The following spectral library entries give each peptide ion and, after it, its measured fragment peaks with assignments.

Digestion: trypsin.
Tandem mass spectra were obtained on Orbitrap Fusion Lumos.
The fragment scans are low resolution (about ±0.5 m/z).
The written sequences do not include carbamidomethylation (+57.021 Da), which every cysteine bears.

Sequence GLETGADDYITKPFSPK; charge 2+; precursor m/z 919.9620
(129.1 75) <y1-H2O>
(130.0 16)
(143.1 64) <a2>
(147.1 33) <y1>
(171.0 52) <b2>
(175.1 17)
(185.2 15)
(195.1 16)
(199.2 22)
(213.2 24)
(227.1 46)
(230.1 17)
(231.1 23)
(240.1 42)
(241.0 24)
(244.2 63) <y2>
(258.1 33)
(300.2 17) <b3>
(302.1 22)
(331.3 25) <y3>
(332.2 23)
(337.2 16)
(345.2 34)
(355.2 51)
(356.3 23)
(432.4 19)
(460.3 26) <y4-H2O>
(466.3 34)
(484.3 22)
(526.4 16)
(546.4 36)
(547.3 16)
(575.3 100) <y5>
(576.3 58)
(612.2 21)
(645.4 53)
(646.3 25)
(679.0 39)
(691.6 20) <y12 2+>
(703.5 16) <y6>
(725.4 17)
(744.5 42)
(745.5 30)
(771.0 21)
(791.9 84)
(804.5 34) <y7>
(805.5 23)
(838.4 24)
(839.6 21)
(847.2 30)
(857.5 54)
(858.5 36)
(902.6 31)
(911.6 41)
(917.6 22) <y8>
(939.5 17)
(940.6 18)
(970.7 30)
(971.6 24)
(1081.6 20)
(1098.7 24)
(1099.8 37)
(1227.7 21)
(1228.7 35)
Conf.: 0.99

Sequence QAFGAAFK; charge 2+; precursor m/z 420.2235
(110.2 22)
(120.1 100) <imm F>
(129.2 26) <y1-H2O>
(130.1 31) <y1-NH3>
(136.1 5)
(142.1 5)
(143.2 4)
(147.1 33) <y1>
(154.2 14)
(155.0 21)
(157.2 10)
(159.1 8)
(169.1 8)
(172.1 12) <a2>
(175.2 8)
(182.2 15) <b2-H2O>
(183.1 12)
(185.2 6)
(191.2 9)
(200.1 14) <b2>
(205.2 4)
(227.1 6)
(239.2 5)
(242.2 8)
(246.2 5)
(255.2 5)
(256.1 7)
(270.2 5)
(273.1 18)
(276.2 15) <y2-H2O>
(294.2 32) <y2>
(302.2 5)
(319.1 10) <a3>
(320.6 6) <y6 2+>
(323.3 5)
(326.2 7)
(327.3 5)
(328.3 4)
(329.3 9) <b3-H2O>
(330.2 9)
(343.2 5)
(347.2 14) <b3 or y3-H2O>
(365.3 20) <y3>
(386.2 16) <b4-H2O>
(387.2 13)
(402.2 6)
(403.1 4)
(406.2 5)
(411.3 20) <precursor-H2O 2+>
(429.3 5)
(436.3 13) <y4>
(442.3 8)
(457.2 24) <b5-H2O>
(458.2 10)
(485.3 10)
(493.3 51) <y5>
(494.2 5) <y5 iso1>
(528.3 25) <b6-H2O>
(539.4 35)
(546.3 5) <b6>
(554.2 11)
(640.3 22) <y6>
(655.4 12)
(726.4 6)
Conf.: 0.99

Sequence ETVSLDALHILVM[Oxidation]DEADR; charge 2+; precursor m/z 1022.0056
(110.0 40) <imm H>
(120.1 33)
(129.1 47)
(136.1 35)
(147.0 36)
(159.1 39)
(175.1 100) <y1>
(183.3 41)
(187.1 42)
(199.2 57)
(213.1 43) <b2-H2O>
(215.1 31)
(217.1 28)
(227.2 40)
(229.2 34)
(243.1 38)
(244.2 61)
(258.2 32)
(262.1 30)
(263.0 28)
(272.2 42)
(276.2 60)
(312.3 37) <b3-H2O>
(315.2 50)
(316.2 34)
(327.3 29)
(342.2 55)
(344.2 29) <y3-NH3>
(355.1 27)
(359.2 35)
(361.2 37) <y3>
(371.3 37)
(374.2 28)
(377.4 29)
(383.2 43)
(399.2 46) <b4-H2O>
(401.2 27)
(413.2 36)
(417.2 33) <b4>
(428.3 32)
(429.3 28)
(490.2 68) <y4>
(498.3 31)
(547.4 35)
(587.5 33)
(598.4 31)
(599.4 30)
(605.3 38) <y5>
(609.5 31)
(627.3 42) <b6-H2O>
(716.6 30)
(787.5 30)
(900.4 88)
(948.6 31)
(964.5 39) <y8>
(966.5 28) <b9>
(981.0 59)
(990.0 34)
(991.0 34)
(1012.9 35) <precursor-H2O 2+>
(1013.6 50)
(1150.5 37)
(1195.8 29)
(1214.6 27) <y10>
Conf.: 0.99

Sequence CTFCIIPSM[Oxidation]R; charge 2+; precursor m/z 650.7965
(110.1 26)
(120.2 29) <imm F>
(129.1 19)
(130.1 20)
(133.1 20) <a1>
(136.1 26)
(143.1 14)
(147.1 16)
(155.1 27)
(157.2 14) <y1-H2O>
(171.1 30)
(175.1 35) <y1>
(183.2 15)
(185.2 25)
(187.2 16)
(199.2 24)
(200.2 15)
(201.1 13)
(203.2 13)
(213.2 27)
(226.2 14)
(227.2 21)
(228.3 13)
(230.2 100)
(231.2 15)
(234.2 23) <a2>
(244.1 28) <b2-H2O>
(254.3 19)
(262.1 26) <b2>
(272.2 16)
(289.2 24)
(298.2 14)
(382.3 16)
(383.3 13)
(391.2 25) <b3-H2O or y3-H2O>
(409.3 28) <y3 or b3>
(421.3 12)
(442.3 37)
(478.3 14)
(506.3 70) <y4>
(529.4 15)
(541.4 19)
(544.9 18)
(547.8 14)
(555.4 25)
(569.2 13) <b4>
(617.1 12)
(619.3 40) <y5>
(641.9 23) <precursor-H2O 2+>
(668.4 23)
(723.4 17)
(732.5 33) <y6>
(774.5 14)
(776.5 25)
(805.5 22)
(806.5 17)
(811.8 19)
(828.6 31)
(892.5 20) <y7 or b7>
(905.6 13)
(919.5 16)
(975.6 21)
(1039.5 16) <y8>
(1047.7 14)
Conf.: 0.99